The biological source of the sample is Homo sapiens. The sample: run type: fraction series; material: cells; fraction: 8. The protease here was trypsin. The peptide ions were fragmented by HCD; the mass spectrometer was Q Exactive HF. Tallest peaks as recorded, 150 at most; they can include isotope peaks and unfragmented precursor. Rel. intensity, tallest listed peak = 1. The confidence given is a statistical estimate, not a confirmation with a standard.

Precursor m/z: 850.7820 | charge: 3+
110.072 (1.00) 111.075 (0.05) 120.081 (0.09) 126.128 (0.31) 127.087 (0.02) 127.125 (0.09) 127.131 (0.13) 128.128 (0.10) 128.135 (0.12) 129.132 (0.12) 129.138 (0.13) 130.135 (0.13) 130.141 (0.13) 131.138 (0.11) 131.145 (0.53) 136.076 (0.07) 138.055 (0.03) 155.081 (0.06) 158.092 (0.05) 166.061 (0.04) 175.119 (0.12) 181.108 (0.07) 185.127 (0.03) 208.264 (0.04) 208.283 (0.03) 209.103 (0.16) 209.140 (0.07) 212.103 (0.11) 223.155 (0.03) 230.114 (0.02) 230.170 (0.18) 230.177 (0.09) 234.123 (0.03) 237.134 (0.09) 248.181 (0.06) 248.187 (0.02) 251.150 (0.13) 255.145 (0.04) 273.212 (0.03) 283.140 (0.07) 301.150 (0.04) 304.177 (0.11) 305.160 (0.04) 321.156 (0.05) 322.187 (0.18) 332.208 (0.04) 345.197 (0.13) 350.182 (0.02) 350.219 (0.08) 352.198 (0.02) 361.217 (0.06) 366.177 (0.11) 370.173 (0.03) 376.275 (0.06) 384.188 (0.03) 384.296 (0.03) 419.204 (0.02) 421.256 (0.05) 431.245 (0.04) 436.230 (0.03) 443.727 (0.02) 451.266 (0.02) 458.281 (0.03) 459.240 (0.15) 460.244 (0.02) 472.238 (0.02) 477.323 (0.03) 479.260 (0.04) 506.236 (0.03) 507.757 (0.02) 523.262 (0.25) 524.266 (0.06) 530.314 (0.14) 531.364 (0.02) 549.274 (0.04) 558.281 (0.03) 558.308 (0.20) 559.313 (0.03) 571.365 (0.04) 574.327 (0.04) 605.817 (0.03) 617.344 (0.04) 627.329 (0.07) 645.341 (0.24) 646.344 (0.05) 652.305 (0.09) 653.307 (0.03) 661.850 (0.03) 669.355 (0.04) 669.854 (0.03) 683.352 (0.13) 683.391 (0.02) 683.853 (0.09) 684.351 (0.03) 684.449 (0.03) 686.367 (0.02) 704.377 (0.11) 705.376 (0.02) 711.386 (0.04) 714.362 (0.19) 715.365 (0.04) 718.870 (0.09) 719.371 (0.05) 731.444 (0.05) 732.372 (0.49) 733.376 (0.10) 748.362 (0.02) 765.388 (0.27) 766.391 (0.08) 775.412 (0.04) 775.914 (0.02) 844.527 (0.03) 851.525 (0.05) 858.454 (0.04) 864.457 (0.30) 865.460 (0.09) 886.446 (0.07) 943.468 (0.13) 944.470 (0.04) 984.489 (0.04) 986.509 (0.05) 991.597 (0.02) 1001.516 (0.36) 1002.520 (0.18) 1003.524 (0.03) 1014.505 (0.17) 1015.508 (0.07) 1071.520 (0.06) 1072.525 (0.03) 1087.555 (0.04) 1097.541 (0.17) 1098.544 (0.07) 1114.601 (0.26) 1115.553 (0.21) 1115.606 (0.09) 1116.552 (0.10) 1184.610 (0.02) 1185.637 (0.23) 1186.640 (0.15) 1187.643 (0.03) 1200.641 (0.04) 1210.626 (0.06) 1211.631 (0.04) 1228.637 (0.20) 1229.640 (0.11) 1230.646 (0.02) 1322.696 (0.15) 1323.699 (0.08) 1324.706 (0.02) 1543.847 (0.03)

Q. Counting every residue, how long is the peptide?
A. A total of 23 residues.

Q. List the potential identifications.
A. [TMT6plex]-DNVSSPGGATIHALHVLESGGFR (99%)

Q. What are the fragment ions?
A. y1 +R 175.119, y2 +F 322.187, y4 +GG 436.230, y5 +S 523.262, y6 +E 652.305, y7 +L 765.388, y8 +V 864.457, y9 +H 1001.516, y10 +L 1114.601, y11 +A 1185.637, y12 +H 1322.696, y12^2 661.850, b1 +[TMT6plex]-D 345.197, b2 +N 459.240, b3 +V 558.308, b4 +S 645.341, b5 +S 732.372, b7 +PG 886.446, b8 +G 943.468, b9 +A 1014.505, b10 +T 1115.553, b11 +I 1228.637, b12^2 +H 683.352, b13^2 +A 718.870, b14^2 +L 775.412, y1-17 158.092, y2-18 304.177, y2-17 305.160, y4-17 419.204, y5-17 506.236, y7-17 748.362, y9-17 984.489, b4-18 627.329, b5-18 714.362, b10-18 1097.541, b11-18 1210.626, a2 431.245, a3 530.314, a4 617.344, a5 704.377, a7 858.454, a9 986.509, a10 1087.555, a11 1200.641, int. PG-28 127.087, int. PG 155.081, int. HA-28 181.108, int. AL 185.127, int. HA 209.103, int. HV-28 209.140, int. PGG 212.103, int. IH-28 223.155, int. GAT 230.114, int. HV 237.134, int. IH 251.150, int. PGGA 283.140, int. NVS 301.150, int. LHV 350.219, int. TIH 352.198, int. PGGAT 384.188, int. ALHV 421.256, int. HVLE 479.260, imm. H 110.072, imm. F 120.081, intact tag 230.170, tag reporter 126.128, tag reporter 127.125, tag reporter 127.131, tag reporter 128.128, tag reporter 128.135, tag reporter 129.132, tag reporter 129.138, tag reporter 130.135, tag reporter 130.141, tag reporter 131.138, tag reporter 131.145, imm. H isotope 111.075, b2 isotope 460.244, y5 isotope 524.266, b3 isotope 559.313, b4 isotope 646.344, y6 isotope 653.307, b12^2 isotope 683.853, b12^2 2nd isotope 684.351, a5 isotope 705.376, b5-18 isotope 715.365, b13^2 isotope 719.371, b5 isotope 733.376, y7 isotope 766.391, b14^2 isotope 775.914, y8 isotope 865.460, b8 isotope 944.470, y9 isotope 1002.520, y9 2nd isotope 1003.524, b9 isotope 1015.508, b10-18 isotope 1098.544, y10 isotope 1115.606, b10 isotope 1116.552, y11 isotope 1186.640, y11 2nd isotope 1187.643, b11-18 isotope 1211.631, b11 isotope 1229.640, b11 2nd isotope 1230.646, y12 isotope 1323.699, y12 2nd isotope 1324.706

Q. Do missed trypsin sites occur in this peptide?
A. Count: 0.

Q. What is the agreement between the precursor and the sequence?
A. theoretical_mz=850.7803; error=+2.0 ppm.